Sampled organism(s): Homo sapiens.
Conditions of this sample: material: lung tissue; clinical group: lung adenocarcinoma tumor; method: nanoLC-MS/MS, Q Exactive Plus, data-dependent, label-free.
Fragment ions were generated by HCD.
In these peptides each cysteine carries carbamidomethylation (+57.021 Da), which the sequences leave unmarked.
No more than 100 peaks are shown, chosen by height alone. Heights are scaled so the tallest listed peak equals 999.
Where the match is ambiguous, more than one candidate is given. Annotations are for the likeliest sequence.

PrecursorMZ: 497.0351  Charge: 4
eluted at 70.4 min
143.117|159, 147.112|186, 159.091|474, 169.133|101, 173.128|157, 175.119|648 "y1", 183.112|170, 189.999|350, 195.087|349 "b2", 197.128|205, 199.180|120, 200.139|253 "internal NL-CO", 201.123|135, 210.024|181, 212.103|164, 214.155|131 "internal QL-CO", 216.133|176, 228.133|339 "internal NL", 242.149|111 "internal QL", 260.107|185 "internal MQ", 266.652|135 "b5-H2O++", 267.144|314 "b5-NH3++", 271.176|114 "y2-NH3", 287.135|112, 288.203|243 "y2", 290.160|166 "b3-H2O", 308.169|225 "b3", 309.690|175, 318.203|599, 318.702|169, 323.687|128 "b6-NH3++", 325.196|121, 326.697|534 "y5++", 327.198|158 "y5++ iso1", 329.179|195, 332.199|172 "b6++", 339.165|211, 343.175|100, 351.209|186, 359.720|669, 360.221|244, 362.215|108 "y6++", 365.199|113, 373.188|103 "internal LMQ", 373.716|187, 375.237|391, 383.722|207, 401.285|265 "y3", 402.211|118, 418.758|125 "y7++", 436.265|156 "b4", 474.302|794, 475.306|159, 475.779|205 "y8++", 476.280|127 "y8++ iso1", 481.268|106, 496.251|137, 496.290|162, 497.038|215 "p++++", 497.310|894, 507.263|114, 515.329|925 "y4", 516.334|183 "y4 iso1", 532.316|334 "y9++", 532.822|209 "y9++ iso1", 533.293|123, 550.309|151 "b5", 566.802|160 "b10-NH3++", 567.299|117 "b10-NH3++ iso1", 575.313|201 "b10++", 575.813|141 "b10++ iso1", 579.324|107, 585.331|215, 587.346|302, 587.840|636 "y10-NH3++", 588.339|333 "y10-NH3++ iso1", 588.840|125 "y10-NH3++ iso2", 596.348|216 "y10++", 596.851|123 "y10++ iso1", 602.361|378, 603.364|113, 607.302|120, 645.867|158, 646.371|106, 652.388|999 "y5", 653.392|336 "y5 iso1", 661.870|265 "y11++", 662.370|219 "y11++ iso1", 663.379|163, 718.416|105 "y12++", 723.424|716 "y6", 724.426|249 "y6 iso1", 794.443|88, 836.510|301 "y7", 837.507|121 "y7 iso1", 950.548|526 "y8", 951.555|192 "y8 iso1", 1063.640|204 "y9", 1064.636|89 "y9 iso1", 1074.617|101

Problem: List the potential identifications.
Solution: HGLKNLMQLNLAHNILR 99%

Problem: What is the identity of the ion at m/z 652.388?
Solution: The ion at m/z 652.388 is y5, corresponding to the last 5 residues (HNILR), charge 1+.

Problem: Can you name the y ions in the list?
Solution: y1, y2, y3, y4, y5, y6, y7, y8, y9, y10, y11 and y12.